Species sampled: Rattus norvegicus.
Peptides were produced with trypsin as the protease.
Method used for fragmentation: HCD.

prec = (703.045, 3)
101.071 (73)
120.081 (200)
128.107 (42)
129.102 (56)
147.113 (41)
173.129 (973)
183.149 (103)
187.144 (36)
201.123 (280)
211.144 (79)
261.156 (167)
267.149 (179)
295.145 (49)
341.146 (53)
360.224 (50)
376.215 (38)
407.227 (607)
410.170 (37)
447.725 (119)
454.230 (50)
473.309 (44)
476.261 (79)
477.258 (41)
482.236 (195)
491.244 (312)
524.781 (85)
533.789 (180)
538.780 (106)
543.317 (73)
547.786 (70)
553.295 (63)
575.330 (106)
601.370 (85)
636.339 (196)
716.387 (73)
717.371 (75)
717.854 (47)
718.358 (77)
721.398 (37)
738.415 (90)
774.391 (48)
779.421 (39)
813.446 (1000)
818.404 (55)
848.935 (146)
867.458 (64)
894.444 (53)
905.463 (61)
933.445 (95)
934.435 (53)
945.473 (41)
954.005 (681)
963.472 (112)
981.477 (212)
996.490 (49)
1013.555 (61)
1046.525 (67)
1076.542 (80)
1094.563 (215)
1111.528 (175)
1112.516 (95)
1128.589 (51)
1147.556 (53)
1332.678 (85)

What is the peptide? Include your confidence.
TVPLAGHVGFDSLPDQLVNK (confidence 0.99)

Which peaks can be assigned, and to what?
813.45,y_7
173.13,a_2
954.01,y_18(2+)
407.23,y_7(2+)
201.12,b_2
1094.56,b_11
120.08,Imm-F
636.34,y_18(3+)
261.16,y_2
848.94,y_16(2+)
575.33,internal PLAGHV
538.78,b_11-18(2+)
183.15,internal PL-28
1332.68,y_12
601.37,y_5
1076.54,b_11-18
476.26,internal PLAGH
211.14,internal PL
101.07,Imm-Q
716.39,y_6
547.79,b_11(2+)
553.30,internal PDQLV
1013.56,y_9
129.10,y_1-18
341.15,internal PDQ
1128.59,y_10
454.23,internal LPDQ
360.22,y_3
473.31,y_4
147.11,y_1